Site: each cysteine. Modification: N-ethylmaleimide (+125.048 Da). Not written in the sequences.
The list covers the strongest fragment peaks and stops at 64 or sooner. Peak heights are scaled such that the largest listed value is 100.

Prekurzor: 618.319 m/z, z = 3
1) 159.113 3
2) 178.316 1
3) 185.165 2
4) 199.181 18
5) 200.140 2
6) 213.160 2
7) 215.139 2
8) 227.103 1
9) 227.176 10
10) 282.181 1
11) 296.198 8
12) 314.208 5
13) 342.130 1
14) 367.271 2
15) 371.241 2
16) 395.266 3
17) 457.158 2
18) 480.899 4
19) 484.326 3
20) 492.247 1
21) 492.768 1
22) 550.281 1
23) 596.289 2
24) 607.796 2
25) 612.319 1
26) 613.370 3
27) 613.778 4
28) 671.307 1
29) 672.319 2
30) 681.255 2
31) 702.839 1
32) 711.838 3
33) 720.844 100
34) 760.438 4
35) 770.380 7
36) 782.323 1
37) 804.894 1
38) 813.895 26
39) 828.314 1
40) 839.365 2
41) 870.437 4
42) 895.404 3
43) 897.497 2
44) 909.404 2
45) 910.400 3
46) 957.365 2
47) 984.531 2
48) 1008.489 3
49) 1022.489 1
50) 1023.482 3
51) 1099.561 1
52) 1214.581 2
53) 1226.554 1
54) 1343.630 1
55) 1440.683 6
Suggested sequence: ILSVPEDDSHFELRPV (confidence 0.99)
PTMs: none; Calculated mass: 1851.9367 Da; Cleavages seen: 14 of 15; Measured neutral mass: 1851.935 Da
Identified fragments:
199.181,a2
215.139,y2
227.103,internal-PE
227.176,b2
296.198,b3-H2O
314.208,b3
342.130,internal-PED
371.241,y3
395.266,b4-H2O
457.158,internal-PEDD
484.326,y4
492.768,y8++
550.281,y9++
607.796,y10++
612.319,parent-H2O+++
613.370,y5
672.319,y11++
711.838,y12-H2O++
720.844,y12++
760.438,y6
770.380,y13++
804.894,y14-H2O++
813.895,y14++
870.437,y15++
897.497,y7
984.531,y8
1099.561,y9
1214.581,y10
1343.630,y11
1440.683,y12

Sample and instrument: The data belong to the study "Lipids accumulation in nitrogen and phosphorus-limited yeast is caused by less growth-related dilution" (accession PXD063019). Species in the dataset: Yarrowia lipolytica and Rhodotorula toruloides. Recorded for this sample: strain: IFO0880; material: cells; method: label-free data-dependent acquisition, Orbitrap Fusion Lumos. Digested with trypsin. Acquired with HCD fragmentation.